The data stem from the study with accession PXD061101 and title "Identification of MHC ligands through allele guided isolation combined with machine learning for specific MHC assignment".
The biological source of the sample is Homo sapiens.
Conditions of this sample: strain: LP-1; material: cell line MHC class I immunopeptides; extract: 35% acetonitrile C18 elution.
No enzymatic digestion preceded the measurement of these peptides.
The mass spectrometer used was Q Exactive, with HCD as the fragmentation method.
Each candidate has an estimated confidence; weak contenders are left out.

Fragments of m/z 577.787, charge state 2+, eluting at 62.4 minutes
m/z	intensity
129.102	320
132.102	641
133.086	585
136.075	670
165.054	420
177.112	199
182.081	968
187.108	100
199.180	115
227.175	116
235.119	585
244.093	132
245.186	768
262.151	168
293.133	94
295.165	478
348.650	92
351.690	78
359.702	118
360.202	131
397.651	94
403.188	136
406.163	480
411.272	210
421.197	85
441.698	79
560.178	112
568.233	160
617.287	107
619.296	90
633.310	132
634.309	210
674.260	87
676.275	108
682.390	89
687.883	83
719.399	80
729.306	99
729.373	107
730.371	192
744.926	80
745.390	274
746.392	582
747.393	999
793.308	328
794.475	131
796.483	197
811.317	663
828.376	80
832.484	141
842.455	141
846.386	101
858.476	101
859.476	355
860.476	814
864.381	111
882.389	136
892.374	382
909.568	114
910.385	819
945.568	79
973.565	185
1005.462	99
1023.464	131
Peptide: HPWM[Oxidation]QDVLL
Match probability: 99%
Modifications: oxidation on M4
Molecular formula: C53H79N13O14S
Bond coverage: 7 of 8
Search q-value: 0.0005
Protein match: Serine/threonine-protein kinase pim-1 (PIM1, P11309)
Position in protein: 287-295
Protein's organism: Homo sapiens
Order not fixed by the main ion series: H1-P2
Annotated peaks: 132.10 (y1) | 227.18 (y2-H2O) | 235.12 (b2) | 245.19 (y2) | 348.65 (b5++) | 397.65 (b6-NH3++) | 403.19 (b3-H2O) | 406.16 (b6++) | 421.20 (b3) | 568.23 (b4) | 674.26 (int. PWM[Oxidation]QD) | 793.31 (b6-H2O) | 811.32 (b6) | 846.39 (b7-CH4SO) | 882.39 (a7) | 892.37 (b7-H2O) | 910.39 (b7) | 1005.46 (b8-H2O) | 1023.46 (b8)